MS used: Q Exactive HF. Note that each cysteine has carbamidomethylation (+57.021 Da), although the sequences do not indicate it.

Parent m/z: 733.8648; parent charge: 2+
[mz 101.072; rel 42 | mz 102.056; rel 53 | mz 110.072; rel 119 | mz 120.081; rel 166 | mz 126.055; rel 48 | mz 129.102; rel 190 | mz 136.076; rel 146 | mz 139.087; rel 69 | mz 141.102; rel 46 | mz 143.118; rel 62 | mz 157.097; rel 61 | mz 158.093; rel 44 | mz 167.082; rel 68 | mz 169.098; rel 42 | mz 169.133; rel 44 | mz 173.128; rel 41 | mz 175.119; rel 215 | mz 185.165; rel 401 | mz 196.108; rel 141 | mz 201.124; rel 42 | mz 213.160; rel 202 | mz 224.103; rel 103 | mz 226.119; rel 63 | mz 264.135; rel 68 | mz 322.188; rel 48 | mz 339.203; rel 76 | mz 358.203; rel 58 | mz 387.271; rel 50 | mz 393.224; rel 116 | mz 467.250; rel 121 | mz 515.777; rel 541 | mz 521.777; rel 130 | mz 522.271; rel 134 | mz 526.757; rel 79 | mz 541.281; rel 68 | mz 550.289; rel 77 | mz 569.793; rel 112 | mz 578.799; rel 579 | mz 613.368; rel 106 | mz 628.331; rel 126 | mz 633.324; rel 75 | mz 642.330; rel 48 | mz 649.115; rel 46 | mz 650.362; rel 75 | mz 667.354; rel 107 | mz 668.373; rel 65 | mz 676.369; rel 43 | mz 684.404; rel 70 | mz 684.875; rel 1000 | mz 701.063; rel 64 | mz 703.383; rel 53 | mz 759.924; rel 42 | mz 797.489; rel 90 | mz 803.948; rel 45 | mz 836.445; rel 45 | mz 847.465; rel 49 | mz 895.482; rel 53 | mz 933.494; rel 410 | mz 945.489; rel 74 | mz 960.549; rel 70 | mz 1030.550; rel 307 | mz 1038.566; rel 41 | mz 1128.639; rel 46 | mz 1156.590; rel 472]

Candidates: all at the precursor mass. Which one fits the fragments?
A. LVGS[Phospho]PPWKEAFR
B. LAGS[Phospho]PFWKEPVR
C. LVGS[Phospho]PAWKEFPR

Answer A: LVGS[Phospho]PPWKEAFR.

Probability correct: 99%
Identified fragments: [(684.875, "precursor-H3PO4++"), (578.799, "y10-H3PO4++"), (515.777, "y8++"), (1156.590, "y10-H3PO4+"), (933.494, "y7+"), (185.165, "a2+"), (1030.550, "y8+"), (175.119, "y1+"), (213.160, "b2+"), (129.102, "internal-VG-CO"), (120.081, "imm F"), (522.271, "y4+"), (628.331, "y11-H3PO4++"), (467.250, "y7++"), (393.224, "y3+"), (550.289, "y9-H3PO4++"), (339.203, "b4-H3PO4+"), (650.362, "y5+"), (541.281, "internal-PWKE"), (157.097, "internal-VG"), (102.056, "imm E"), (322.188, "y2+"), (836.445, "y6+"), (158.093, "y1-NH3+")]